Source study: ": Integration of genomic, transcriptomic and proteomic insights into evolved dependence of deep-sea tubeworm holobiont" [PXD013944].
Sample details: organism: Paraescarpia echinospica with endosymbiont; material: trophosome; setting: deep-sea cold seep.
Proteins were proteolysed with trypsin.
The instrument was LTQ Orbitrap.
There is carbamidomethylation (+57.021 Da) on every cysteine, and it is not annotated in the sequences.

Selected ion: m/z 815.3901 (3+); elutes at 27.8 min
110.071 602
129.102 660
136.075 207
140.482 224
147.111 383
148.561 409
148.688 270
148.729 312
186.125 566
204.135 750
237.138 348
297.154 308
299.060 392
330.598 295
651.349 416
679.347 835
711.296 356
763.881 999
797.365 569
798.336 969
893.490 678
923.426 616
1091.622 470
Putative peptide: GKEQHVTLPTHEVGESM[+15.9949]FTDGK selected as M+1 (tentative, 60%)
Peak identities: Imm-H 110.071 | y1-18 129.102 | y1 147.111 | b2 186.125 | y2 204.135 | int(HV) 237.138 | b3-18 297.154 | b6 679.347 | b8 893.490 | y17-18^2 923.426